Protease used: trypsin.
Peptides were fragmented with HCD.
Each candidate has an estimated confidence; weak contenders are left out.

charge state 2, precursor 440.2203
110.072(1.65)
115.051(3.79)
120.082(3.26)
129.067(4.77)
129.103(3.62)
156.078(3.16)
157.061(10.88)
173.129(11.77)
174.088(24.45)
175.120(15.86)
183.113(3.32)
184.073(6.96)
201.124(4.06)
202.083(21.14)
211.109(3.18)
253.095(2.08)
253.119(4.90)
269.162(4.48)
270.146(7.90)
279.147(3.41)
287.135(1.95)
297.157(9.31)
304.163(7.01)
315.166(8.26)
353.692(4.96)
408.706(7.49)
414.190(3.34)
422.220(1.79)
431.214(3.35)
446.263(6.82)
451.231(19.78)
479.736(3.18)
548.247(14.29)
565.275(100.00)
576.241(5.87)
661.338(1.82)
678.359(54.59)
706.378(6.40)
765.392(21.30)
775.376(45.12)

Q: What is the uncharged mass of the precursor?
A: Using (m/z − 1.00728) × 2, the mass is 878.426 Da.

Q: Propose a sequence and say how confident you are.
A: NSINFER (99%)

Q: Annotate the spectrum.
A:
* 120.082 = immonium F
* 173.129 = internal SI-CO
* 174.088 = a2
* 175.120 = y1
* 183.113 = internal SI-H2O
* 184.073 = b2-H2O
* 201.124 = internal SI
* 202.083 = b2
* 287.135 = y2-NH3
* 297.157 = b3-H2O
* 304.163 = y2
* 315.166 = b3
* 431.214 = p-H2O++
* 451.231 = y3
* 548.247 = y4-NH3
* 565.275 = y4
* 661.338 = y5-NH3
* 678.359 = y5
* 765.392 = y6